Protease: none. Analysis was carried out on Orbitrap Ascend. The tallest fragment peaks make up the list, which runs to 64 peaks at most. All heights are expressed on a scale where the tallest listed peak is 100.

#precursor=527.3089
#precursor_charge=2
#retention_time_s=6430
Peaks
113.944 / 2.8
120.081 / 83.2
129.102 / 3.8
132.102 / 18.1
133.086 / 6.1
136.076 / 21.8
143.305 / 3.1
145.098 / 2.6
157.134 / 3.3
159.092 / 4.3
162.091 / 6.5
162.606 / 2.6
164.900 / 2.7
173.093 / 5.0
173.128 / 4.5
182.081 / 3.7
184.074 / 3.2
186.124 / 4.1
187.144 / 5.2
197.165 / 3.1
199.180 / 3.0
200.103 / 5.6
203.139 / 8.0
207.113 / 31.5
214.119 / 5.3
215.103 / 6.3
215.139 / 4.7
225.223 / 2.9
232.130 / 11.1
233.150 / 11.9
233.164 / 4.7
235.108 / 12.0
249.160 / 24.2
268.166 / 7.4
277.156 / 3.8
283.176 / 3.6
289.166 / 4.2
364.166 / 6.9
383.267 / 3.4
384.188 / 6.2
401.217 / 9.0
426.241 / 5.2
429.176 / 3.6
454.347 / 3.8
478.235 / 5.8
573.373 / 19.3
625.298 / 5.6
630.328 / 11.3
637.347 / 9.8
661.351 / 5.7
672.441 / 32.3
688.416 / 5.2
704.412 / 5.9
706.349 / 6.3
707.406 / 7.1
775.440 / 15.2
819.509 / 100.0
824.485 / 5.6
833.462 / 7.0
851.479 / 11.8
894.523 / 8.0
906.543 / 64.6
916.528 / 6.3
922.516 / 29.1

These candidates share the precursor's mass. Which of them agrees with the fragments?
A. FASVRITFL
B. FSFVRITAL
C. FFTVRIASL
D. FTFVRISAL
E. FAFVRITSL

Option B: FSFVRITAL. Matching the b and y ions to the spectrum gives 4 for A, 11 for B, 3 for C, 6 for D and 3 for E.

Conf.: very high
Annotation: {"immonium F": 120.08, "y1+": 132.10, "int TA-CO": 145.10, "int TA": 173.09, "int IT-CO": 187.14, "y2+": 203.14, "a2+": 207.11, "int IT": 215.14, "b2+": 235.11, "b3-H2O+": 364.17, "b7++": 426.24, "y5+": 573.37, "b5+": 637.35, "y6+": 672.44, "y7+": 819.51, "b7-H2O+": 833.46, "b7+": 851.48, "a8+": 894.52, "y8+": 906.54, "b8+": 922.52}